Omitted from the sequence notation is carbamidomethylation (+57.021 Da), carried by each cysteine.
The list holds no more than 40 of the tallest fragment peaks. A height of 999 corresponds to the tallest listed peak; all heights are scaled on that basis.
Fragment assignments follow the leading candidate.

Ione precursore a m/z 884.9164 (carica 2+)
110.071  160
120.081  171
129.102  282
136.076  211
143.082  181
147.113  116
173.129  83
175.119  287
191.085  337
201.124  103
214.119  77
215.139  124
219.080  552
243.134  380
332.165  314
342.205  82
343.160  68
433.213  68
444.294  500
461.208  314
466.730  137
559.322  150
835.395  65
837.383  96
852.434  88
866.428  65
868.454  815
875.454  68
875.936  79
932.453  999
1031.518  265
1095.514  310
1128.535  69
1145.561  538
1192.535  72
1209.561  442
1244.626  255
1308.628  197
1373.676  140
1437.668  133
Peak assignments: 175.119 [y1], 444.294 [y4], 559.322 [y5], 835.395 [y7], 932.453 [y8], 466.730 [y8^2], 1095.514 [y9], 1209.561 [y10], 1308.628 [y11], 1437.668 [y12], 219.080 [b2], 332.165 [b3], 461.208 [b4], 837.383 [b7], 868.454 [y8-CH4SO], 1031.518 [y9-CH4SO], 1145.561 [y10-CH4SO], 1192.535 [y10-NH3], 1244.626 [y11-CH4SO], 1373.676 [y12-CH4SO], 191.085 [a2], 433.213 [a4], 214.119 [int. VN], 215.139 [int. LE-CO], 243.134 [int. LE], 342.205 [int. LEV], 343.160 [int. EVN], 136.076 [immonium Y]
Rank 1: SMLEVNYPM[+15.9949]EN[+0.9840]GIVR - 98%
Chemical formula: C75H121N19O26S2
Precursor error: +0.6 ppm
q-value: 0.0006
Source protein: Actin-related protein 2 (ACTR2, P61160)
Protein positions: 66-80

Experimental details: The sample comes from Homo sapiens. Protease: trypsin. Measured on Q Exactive HF.